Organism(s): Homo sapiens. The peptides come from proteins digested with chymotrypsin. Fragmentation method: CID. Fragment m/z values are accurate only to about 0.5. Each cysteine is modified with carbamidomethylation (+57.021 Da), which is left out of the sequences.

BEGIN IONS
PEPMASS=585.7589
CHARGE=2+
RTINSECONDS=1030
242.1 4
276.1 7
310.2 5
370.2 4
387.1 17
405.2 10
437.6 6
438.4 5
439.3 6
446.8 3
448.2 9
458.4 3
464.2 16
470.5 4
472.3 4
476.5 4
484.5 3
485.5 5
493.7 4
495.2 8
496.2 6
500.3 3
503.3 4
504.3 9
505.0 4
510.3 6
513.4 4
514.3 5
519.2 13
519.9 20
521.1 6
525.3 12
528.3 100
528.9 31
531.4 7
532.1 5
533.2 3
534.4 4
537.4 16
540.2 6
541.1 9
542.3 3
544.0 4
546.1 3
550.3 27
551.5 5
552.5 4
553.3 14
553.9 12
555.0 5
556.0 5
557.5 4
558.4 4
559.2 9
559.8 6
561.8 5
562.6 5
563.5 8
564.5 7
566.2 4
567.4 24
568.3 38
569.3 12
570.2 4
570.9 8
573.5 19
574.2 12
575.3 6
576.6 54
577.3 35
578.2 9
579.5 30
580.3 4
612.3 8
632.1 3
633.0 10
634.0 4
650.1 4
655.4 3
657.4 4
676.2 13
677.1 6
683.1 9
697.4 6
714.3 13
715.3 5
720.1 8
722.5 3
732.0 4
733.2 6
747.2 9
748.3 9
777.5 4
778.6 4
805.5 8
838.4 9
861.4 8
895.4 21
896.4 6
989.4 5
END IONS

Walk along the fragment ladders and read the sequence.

The precursor ion (m/z 585.7589, charge 2+) has a neutral mass of 1169.503 Da.

y ions: C-terminus first, starting mass water plus a proton (19.018):
y2 310.2: +291.2 = a gap, perhaps C(+57.02) + M, or K/Q + Y
y4 525.3: +215.1 = a gap, perhaps K/Q + S, or N + T
y5 612.3: +87.0 = S
y7 838.4: +226.1 = a gap, perhaps E + P, or L/I + L/I
y8 895.4: +57.0 = G
Spacing between the final y ion and MH+: 275.1 = a gap, perhaps C(+57.02) + D, or F + K/Q, or K/Q + M(+15.99)

The b series is read from the N-terminus and starts from a proton (1.007):
b2 276.1: +275.1 = a gap, perhaps C(+57.02) + D, or F + K/Q, or K/Q + M(+15.99)
b? 559.2: +283.1 = a gap, perhaps P + W
b? 733.2: +174.0 = maybe S + S
b? 861.4: +128.2 = K/Q
b? 989.4: +128.0 = K/Q
What remains between the final b ion and the whole peptide (MH+, less water)? 163.1 = Y

Across the two ladders, b 733.2 to the complement of y 525.3: 87.0 = S

Sequence with mass gaps: [275.1]G[226.1]SS(K/Q)(K/Q)Y.

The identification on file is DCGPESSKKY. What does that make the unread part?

DC[Carbamidomethyl] weighs 275.058, for the gap of 275.1.
PE weighs 226.095, for the gap of 226.1.
The peptide's calculated mass is 1169.502 Da.

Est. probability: 99%
Fragment ions:
mz,ion
276.1,b2
310.2,y2
448.2,y8 2+
525.3,y4
528.3,y9 2+
541.1,b5-H2O
542.3,b5-H2O iso1
559.2,b5
576.6,prec-H2O 2+
612.3,y5
733.2,b7
838.4,y7
861.4,b8
895.4,y8
896.4,y8 iso1
989.4,b9